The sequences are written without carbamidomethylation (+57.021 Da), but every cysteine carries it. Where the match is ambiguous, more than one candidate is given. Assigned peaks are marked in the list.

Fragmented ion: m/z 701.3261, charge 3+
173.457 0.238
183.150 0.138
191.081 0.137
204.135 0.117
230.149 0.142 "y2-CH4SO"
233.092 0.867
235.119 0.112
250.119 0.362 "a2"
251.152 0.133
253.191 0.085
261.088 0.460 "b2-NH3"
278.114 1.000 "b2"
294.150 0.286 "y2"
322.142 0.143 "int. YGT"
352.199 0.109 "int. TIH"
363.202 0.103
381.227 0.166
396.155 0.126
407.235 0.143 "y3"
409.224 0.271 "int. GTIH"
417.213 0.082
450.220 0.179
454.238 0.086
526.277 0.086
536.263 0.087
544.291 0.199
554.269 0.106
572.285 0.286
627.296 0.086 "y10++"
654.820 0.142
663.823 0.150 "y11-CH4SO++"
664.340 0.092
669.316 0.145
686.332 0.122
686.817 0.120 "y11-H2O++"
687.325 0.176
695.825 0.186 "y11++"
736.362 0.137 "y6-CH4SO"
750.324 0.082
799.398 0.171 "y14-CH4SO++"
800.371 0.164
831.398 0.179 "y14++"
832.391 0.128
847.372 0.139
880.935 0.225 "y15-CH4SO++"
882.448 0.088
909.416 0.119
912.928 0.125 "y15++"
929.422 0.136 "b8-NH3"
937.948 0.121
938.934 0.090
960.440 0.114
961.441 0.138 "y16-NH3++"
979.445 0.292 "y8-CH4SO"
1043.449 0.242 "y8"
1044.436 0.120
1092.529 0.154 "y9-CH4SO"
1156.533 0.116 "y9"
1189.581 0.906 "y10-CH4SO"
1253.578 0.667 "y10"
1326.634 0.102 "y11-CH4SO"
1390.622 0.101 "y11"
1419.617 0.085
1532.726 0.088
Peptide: YNYGTIHPINETM(+31.99)ELM(+15.99)K
Probability: 85%
Could also be: none
Modified residues: dioxidation on M13 and oxidation on M16
Formula: C91H140N22O31S2
Calculated monoisotopic mass: 2100.9496 Da
Precursor mass error: +3.3 ppm
Explained intensity: 57%
Bonds covered: 8 of 16
Protein match: Phenylalanine--tRNA ligase alpha subunit (pheS, Q8RHB4)
Measured neutral mass: 2100.956 Da
Residues the ladder does not order: Y1-N2, G4-I6, N10-E14, M16-K17

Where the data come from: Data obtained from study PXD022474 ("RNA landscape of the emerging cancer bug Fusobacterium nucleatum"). The sample material stems from Fusobacterium nucleatum subsp. nucleatum ATCC 23726. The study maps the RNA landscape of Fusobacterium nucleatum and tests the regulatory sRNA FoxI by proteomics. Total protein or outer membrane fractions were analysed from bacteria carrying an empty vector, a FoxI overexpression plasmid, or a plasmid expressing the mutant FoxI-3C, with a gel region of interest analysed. Recorded for this sample: strain: ATCC 23726. Digestion was done with trypsin. Spectra from Orbitrap Fusion, fragmentation method HCD.